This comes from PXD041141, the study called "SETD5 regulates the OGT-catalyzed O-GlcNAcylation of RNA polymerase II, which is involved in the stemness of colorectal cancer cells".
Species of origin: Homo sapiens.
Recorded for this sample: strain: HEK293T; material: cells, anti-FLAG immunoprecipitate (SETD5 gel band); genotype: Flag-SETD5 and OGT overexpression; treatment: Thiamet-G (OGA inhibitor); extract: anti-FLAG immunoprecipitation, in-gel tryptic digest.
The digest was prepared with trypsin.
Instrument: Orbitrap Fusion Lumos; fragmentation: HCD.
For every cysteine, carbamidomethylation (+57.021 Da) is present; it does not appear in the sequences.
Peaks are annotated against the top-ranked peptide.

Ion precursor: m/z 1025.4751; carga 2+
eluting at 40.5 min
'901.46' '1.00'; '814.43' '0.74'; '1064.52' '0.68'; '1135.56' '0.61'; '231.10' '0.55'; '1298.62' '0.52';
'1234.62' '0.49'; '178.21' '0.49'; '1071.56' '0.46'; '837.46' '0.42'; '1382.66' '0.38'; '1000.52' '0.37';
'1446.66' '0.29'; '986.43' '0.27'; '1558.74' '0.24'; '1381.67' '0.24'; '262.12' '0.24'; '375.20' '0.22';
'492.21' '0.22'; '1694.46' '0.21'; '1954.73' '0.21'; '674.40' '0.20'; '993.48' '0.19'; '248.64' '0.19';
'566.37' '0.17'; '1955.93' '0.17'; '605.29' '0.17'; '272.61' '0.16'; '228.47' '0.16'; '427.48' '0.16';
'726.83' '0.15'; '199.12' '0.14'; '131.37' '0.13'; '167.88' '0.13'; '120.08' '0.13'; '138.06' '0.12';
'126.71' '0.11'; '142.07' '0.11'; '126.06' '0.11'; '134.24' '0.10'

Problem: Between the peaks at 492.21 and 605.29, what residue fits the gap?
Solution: gap=113.08; residue=leucine or isoleucine (L/I); residue mass=113.08

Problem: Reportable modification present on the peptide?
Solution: Yes, the peptide bears oxidation on M6 and oxidation on M15.

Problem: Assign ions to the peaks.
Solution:
814.43 → y_7
901.46 → y_8 +S
1064.52 → y_9 +Y
1135.56 → y_10 +A
1298.62 → y_11 +Y
1558.74 → y_13 +LM(+15.99)
231.10 → b_2 +TE
492.21 → b_4 +FN
605.29 → b_5 +L
986.43 → b_8 +M(+15.99)YA
1446.66 → b_12
837.46 → y_8-CH4SO
1000.52 → y_9-CH4SO
1071.56 → y_10-CH4SO
1234.62 → y_11-CH4SO
1381.67 → y_12-CH4SO
1382.66 → b_12-CH4SO
993.48 → precursor-CH4SO++
262.12 → int. FN
375.20 → int. FNL
120.08 → imm. F

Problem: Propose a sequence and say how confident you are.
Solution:
#1 TEFNLM(+15.99)YAYSPLNAM(+15.99)PR (high)

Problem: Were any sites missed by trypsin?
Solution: The peptide contains none.